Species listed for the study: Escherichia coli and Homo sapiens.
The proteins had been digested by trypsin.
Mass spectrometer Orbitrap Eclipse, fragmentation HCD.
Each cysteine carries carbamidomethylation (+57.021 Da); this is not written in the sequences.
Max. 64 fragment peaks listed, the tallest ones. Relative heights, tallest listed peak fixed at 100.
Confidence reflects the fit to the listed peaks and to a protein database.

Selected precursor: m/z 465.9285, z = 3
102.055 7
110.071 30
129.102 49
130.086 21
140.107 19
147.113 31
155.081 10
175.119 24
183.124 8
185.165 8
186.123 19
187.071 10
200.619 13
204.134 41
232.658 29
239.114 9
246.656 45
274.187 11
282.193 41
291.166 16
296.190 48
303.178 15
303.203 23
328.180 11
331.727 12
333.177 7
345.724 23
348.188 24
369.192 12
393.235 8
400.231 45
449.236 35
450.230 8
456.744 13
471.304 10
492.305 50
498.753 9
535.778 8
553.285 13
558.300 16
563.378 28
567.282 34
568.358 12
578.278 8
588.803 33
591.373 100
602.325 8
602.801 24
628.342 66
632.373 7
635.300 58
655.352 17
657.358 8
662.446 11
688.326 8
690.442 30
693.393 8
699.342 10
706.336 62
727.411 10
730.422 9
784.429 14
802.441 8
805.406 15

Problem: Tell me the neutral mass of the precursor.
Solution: 1394.764 Da, which is the difference m/z − 1.00728 multiplied by 3.

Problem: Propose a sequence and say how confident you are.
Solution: HRVVVVAGETGSGK, probability 99%

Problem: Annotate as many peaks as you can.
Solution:
102.055 → Imm-E
110.071 → Imm-H
129.102 → y1-H2O
130.086 → y1-NH3
147.113 → y1
186.123 → y2-H2O
187.071 → int(GE)
204.134 → y2
246.656 → b4++
291.166 → y3
296.190 → b5++
345.724 → b6++
348.188 → y4
393.235 → b3
449.236 → y5
492.305 → b4
563.378 → a5
578.278 → y6
591.373 → b5
635.300 → y7
662.446 → a6
688.326 → y8-H2O
690.442 → b6
706.336 → y8
805.406 → y9
Likely co-fragmented peptide: DRGQAGASRPHAPGTPAGR, 4+, precursor 465.49. Ions: y1 175.119, y3 303.178, y4 400.231, y6 558.300, y7 655.352